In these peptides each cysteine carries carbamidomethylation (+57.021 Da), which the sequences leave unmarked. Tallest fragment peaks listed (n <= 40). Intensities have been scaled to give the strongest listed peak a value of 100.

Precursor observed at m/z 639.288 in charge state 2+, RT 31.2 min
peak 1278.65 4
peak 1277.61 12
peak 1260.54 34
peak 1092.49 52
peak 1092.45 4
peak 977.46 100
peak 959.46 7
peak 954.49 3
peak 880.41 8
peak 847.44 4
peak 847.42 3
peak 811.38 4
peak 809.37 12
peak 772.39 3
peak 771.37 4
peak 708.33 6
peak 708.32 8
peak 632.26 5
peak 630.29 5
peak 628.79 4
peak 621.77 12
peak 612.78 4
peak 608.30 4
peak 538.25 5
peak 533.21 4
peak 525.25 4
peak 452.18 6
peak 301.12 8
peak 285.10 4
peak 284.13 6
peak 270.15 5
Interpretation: GQDPATMTEAEK
Estimated confidence: strong, 90%
Modifications: none
Molecular formula: C51H84N14O22S
Matched intensity: 61%
Bonds covered: 5 of 11
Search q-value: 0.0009
Protein match: Thymidylate synthase (A0A6M4B757)
Observed mass: 1276.561 Da
Fragment assignments:
ion	m/z
y(9)+	977.46
y(10)+	1092.49
y(7)+	809.37
y(8)+	880.41
b(3)+	301.12
y(9)-H2O+	959.46
DPA internal	284.13
y(6)+	708.33
b(5)-NH3+	452.18
prec-H2O++	630.29

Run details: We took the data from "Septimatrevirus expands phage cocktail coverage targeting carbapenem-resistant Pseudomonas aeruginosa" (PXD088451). Proteins extracted in SDT buffer at 95°C, FASP digestion with trypsin, peptides extracted with formic acid/acetonitrile into PEG-preloaded vials; nanoLC (RSLC, 2-column, 108 min) DDA on timsTOF HT. The protease here was trypsin. Acquired on timsTOF HT.